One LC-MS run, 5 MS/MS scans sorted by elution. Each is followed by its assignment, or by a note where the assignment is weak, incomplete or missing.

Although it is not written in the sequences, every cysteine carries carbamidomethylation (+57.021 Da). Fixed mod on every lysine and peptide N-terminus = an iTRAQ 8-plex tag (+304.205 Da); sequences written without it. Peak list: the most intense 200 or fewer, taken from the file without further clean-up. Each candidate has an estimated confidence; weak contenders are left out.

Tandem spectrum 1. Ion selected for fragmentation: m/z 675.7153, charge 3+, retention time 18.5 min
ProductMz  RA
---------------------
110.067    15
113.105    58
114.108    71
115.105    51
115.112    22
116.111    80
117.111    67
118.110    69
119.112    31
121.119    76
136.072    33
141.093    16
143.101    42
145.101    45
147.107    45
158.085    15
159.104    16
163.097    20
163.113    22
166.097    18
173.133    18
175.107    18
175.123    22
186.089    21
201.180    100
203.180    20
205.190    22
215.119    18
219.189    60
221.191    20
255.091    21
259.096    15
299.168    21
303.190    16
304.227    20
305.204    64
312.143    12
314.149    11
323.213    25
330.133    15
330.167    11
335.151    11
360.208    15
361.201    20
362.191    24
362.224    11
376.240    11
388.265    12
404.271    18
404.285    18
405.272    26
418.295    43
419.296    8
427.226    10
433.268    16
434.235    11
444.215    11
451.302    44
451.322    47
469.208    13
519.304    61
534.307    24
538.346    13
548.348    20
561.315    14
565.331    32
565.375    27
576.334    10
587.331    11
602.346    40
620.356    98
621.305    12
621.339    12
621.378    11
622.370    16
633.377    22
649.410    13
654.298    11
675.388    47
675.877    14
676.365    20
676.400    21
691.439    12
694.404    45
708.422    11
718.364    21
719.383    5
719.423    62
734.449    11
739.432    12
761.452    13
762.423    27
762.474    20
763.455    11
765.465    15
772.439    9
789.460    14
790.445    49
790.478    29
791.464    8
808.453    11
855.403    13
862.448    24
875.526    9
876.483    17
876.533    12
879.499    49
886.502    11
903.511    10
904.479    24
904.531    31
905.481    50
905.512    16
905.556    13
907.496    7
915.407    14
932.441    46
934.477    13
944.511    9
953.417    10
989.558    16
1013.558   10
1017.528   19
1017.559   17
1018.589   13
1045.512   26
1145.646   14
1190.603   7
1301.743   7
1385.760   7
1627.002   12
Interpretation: VDTVAN(+0.98)LQNAENK
Match confidence: moderate, 75%
Alternatives: VDTVANLQNAENK as its M+1 isotope (very low, 10%)
Deamidation and a 13C precursor both add about 1 Da.
Assignments for the leading candidate:
- 620.36: b3
- 116.11: reporter ion
- 121.12: reporter ion
- 114.11: reporter ion
- 118.11: reporter ion
- 117.11: reporter ion
- 719.42: b4
- 519.30: b2
- 113.11: reporter ion
- 115.11: reporter ion
- 905.48: b6
- 879.50: y5
- 451.32: y1
- 694.40: y3
- 602.35: b3-H2O
- 119.11: reporter ion
- 862.45: y5-NH3
- 115.11: reporter ion
- 404.29: b1
- 1018.59: b7
- 772.44: b5-H2O

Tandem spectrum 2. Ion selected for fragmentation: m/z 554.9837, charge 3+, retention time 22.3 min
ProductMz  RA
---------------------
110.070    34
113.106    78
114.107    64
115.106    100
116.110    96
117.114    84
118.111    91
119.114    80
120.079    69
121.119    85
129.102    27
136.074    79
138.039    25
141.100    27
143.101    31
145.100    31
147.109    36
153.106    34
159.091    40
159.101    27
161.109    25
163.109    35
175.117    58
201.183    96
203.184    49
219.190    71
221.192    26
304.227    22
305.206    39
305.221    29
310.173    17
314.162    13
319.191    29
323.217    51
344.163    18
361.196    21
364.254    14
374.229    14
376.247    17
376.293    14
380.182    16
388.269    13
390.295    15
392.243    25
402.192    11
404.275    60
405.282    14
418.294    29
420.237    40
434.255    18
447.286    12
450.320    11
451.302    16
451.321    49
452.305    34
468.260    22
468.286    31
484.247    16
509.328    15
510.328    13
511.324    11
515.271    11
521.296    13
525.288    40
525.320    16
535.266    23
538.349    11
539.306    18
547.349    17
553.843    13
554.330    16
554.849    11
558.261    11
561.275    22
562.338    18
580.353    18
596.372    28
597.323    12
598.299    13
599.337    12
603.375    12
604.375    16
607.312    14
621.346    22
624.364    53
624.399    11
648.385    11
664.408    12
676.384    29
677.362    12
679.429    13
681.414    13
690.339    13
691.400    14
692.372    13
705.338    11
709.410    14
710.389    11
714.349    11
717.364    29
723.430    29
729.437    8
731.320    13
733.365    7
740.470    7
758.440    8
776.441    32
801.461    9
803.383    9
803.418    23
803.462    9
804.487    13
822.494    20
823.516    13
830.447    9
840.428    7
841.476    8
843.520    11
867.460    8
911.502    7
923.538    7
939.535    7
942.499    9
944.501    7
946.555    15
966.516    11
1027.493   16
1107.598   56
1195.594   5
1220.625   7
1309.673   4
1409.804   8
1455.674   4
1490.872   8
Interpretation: YGVVVMEEK as its M+1 isotope
Match confidence: high, 90%
Assignments:
- 115.11: reporter ion
- 116.11: reporter ion
- 118.11: reporter ion
- 121.12: reporter ion
- 117.11: reporter ion
- 119.11: reporter ion
- 136.07: imm Y
- 113.11: reporter ion
- 114.11: reporter ion
- 624.36: b3
- 451.32: y1
- 525.29: b2
- 723.43: b4
- 596.37: a3
- 822.49: b5
- 580.35: y2
- 562.34: y2-H2O
- 709.41: y3
- 691.40: y3-H2O
- 692.37: y3-NH3
- 804.49: b5-H2O
- 840.43: y4

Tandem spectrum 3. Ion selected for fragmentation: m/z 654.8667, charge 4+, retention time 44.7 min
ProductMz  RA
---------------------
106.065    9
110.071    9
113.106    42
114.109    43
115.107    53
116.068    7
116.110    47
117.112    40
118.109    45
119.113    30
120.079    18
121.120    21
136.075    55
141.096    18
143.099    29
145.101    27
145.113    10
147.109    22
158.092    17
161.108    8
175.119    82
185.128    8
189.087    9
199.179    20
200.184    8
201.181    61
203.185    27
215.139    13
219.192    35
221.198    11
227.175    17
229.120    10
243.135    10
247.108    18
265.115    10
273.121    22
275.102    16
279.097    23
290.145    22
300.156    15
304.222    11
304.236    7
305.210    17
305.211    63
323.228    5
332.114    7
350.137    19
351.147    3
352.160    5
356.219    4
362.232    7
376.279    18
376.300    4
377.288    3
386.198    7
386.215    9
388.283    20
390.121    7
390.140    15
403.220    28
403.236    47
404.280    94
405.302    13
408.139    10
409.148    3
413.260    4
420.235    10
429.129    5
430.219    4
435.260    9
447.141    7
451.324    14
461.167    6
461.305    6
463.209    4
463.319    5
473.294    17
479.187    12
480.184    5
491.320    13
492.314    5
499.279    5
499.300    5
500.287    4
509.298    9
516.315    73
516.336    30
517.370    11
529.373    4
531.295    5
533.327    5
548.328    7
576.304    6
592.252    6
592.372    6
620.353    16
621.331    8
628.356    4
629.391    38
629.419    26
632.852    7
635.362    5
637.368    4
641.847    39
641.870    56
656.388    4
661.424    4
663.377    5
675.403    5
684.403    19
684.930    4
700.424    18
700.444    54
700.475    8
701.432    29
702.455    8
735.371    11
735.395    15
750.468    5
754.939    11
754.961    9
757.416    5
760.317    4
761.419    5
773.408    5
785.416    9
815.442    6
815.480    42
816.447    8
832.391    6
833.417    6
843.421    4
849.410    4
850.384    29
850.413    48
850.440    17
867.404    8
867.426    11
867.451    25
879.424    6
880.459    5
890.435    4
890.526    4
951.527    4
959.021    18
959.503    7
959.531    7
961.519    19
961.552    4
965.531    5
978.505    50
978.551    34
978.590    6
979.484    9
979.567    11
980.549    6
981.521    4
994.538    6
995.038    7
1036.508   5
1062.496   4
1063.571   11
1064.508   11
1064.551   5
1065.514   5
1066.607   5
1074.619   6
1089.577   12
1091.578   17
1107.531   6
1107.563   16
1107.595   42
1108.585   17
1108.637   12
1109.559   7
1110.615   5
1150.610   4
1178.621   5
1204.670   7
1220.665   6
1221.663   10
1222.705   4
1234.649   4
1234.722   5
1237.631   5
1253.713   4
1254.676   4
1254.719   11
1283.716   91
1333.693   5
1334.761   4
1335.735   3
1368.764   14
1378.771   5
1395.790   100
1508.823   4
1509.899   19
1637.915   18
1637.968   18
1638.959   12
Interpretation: VSEDDKLIEYDALLLDR as its M+1 isotope
Match confidence: very high, 99%
Assignments:
- 1395.79: b7
- 404.28: b1
- 175.12: y1
- 516.32: y4
- 305.21: whole tag
- 136.08: imm Y
- 700.44: y6
- 115.11: reporter ion
- 850.41: b5
- 116.11: reporter ion
- 403.24: y3
- 118.11: reporter ion
- 114.11: reporter ion
- 113.11: reporter ion
- 117.11: reporter ion
- 641.85: b6++
- 629.39: y5
- 119.11: reporter ion
- 290.15: y2
- 273.12: y2-NH3
- 121.12: reporter ion
- 350.14: int. YDA
- 376.28: a1
- 1637.92: b9
- 158.09: y1-NH3
- 473.29: b2-H2O
- 1107.56: y9
- 620.35: b3
- 300.16: int. DAL
- 491.32: b2
- 735.37: b4
- 754.94: b8++
- 1221.66: y10 iso1
- 408.14: int. EYD
- 386.20: y3-NH3
- 632.85: b6-H2O++
- 832.39: b5-H2O
- 1220.67: y10
- 499.28: y4-NH3
- 1378.77: b7-NH3
- 463.32: a2
- 500.29: y4-NH3 iso1
- 356.22: int. LIE

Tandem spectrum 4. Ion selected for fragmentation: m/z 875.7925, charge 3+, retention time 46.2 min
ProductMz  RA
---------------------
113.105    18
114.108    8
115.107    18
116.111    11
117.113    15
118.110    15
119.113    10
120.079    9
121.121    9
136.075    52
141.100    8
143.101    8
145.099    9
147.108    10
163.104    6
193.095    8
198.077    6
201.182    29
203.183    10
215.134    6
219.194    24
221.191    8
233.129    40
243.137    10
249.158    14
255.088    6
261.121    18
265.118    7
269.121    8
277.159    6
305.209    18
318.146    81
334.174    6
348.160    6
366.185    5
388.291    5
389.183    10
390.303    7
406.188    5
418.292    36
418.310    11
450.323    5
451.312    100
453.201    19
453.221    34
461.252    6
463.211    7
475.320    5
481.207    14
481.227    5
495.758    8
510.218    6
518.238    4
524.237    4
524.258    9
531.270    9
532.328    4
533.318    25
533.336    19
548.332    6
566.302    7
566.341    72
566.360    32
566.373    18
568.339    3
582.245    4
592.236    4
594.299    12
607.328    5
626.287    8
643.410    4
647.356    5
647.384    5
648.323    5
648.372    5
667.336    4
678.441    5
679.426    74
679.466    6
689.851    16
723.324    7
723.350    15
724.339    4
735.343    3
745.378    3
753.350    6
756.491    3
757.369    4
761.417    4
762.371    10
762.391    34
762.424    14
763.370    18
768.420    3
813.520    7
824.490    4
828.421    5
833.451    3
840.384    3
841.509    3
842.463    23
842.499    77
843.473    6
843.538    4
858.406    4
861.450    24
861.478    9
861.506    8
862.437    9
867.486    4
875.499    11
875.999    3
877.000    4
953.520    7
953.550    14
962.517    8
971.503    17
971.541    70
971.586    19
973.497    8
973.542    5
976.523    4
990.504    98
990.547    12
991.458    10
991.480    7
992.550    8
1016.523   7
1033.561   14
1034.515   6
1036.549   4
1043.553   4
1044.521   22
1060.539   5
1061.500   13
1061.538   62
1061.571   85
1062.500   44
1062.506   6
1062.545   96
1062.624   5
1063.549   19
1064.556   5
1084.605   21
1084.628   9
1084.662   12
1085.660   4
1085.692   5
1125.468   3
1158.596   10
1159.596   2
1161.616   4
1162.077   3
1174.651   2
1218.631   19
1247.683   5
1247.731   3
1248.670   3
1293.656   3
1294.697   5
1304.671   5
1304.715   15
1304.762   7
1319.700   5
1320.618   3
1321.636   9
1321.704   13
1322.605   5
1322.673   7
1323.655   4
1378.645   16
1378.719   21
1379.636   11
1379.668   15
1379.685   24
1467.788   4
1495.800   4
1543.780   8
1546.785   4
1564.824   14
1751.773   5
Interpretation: IN(+0.98)NDVEAPYGYIEYLDK
Match confidence: high, 90%
Alternatives: INN(+0.98)DVEAPYGYIEYLDK (very low, 5%)
Localization is not certain.
Assignments for the leading candidate:
- 451.31: y1
- 990.50: b6
- 318.15: int. PYG
- 842.50: y4
- 679.43: y3
- 566.34: y2
- 971.54: y5
- 1061.54: b7
- 136.08: imm Y
- 233.13: int. PY-CO
- 418.29: b1
- 762.39: b4
- 533.32: b2
- 861.45: b5
- 1044.52: b7-NH3
- 261.12: int. PY
- 113.11: reporter ion
- 115.11: reporter ion
- 117.11: reporter ion
- 118.11: reporter ion
- 1304.72: y8
- 1564.82: y10
- 481.21: int. PYGY
- 116.11: reporter ion
- 389.18: int. APYG
- 1158.60: b8
- 119.11: reporter ion
- 1321.64: b9
- 1084.63: y6
- 121.12: reporter ion
- 114.11: reporter ion
- 973.50: b6-NH3
- 953.52: y5-H2O
- 390.30: a1
- 548.33: y2-H2O
- 334.17: int. GYI
- 647.36: b3
- 1247.68: y7
- 1467.79: y9
- 1546.79: y10-H2O
- 824.49: y4-H2O
- 1293.66: a9
- 745.38: b4-NH3
- 1159.60: b8 iso1

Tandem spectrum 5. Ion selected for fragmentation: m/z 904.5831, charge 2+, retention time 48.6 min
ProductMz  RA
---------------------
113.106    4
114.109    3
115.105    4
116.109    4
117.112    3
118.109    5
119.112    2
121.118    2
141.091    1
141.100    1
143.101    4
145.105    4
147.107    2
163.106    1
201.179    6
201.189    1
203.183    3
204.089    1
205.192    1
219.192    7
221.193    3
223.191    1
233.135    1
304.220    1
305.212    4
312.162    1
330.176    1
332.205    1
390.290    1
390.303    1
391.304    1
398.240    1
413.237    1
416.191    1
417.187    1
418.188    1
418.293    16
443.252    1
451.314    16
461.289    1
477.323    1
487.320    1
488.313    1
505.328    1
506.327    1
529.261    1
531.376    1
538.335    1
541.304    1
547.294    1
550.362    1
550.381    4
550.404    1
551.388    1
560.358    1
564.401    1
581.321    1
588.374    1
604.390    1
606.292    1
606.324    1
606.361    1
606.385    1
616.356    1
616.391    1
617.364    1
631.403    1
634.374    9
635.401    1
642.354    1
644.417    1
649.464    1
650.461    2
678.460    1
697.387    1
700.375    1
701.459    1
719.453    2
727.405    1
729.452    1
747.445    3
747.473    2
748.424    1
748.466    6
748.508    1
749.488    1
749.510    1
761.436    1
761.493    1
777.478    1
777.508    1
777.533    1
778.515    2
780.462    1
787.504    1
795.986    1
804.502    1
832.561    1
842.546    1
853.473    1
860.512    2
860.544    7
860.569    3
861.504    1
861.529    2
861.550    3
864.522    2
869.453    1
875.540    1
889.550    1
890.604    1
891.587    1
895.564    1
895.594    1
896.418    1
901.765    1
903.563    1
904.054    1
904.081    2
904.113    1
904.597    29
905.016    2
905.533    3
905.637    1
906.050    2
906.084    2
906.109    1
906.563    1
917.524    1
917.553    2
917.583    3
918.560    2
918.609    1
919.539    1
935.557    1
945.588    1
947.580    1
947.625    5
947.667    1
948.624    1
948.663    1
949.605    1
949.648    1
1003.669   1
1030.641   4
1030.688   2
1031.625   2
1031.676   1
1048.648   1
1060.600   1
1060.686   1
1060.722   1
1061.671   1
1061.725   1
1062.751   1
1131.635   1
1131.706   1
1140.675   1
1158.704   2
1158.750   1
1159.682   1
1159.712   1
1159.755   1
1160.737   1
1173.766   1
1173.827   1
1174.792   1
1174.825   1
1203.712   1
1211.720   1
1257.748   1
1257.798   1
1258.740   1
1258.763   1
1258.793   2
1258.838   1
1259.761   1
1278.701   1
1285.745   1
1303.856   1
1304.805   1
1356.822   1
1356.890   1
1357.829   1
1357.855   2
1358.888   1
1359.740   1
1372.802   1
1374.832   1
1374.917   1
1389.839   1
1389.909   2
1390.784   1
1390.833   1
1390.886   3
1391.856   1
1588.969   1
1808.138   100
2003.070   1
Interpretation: LSELIGIQVVK as its M+1 isotope
Match confidence: very high, 99%
Assignments:
- 451.31: y1
- 418.29: b1
- 634.37: b3
- 860.54: b5
- 118.11: reporter ion
- 947.63: y6
- 116.11: reporter ion
- 1030.64: b7
- 115.11: reporter ion
- 305.21: whole tag
- 113.11: reporter ion
- 550.38: y2
- 747.45: b4
- 114.11: reporter ion
- 117.11: reporter ion
- 917.55: b6
- 121.12: reporter ion
- 918.56: b6 iso1
- 119.11: reporter ion
- 1158.70: b8
- 719.45: a4
- 778.52: y4 iso1
- 948.62: y6 iso1
- 1356.82: b10
- 1173.77: y8
- 895.56: p-NH3++
- 606.39: a3
- 551.39: y2 iso1
- 505.33: b2
- 1257.75: b9
- 649.46: y3
- 506.33: b2 iso1
- 1390.83: y10 iso1
- 390.30: a1
- 777.51: y4
- 617.36: b3-H2O iso1
- 1357.83: b10 iso1
- 890.60: y5
- 487.32: b2-H2O
- 1060.69: y7
- 413.24: int. ELIG
- 1159.71: b8 iso1
- 729.45: b4-H2O
- 1140.68: b8-H2O
- 616.36: b3-H2O
- 1372.80: y10-NH3
- 477.32: a2
- 1389.84: y10

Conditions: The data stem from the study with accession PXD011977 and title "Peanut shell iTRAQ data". Sample origin: Arachis hypogaea. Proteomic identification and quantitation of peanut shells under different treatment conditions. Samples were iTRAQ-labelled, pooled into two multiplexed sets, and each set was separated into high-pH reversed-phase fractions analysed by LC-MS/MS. Recorded for this sample: run type: fraction series; material: shell; extract: high-pH reversed-phase peptide fraction; itraq channels: mixed treatment conditions. Digestion of the proteins employed trypsin. Instrument | TripleTOF 5600.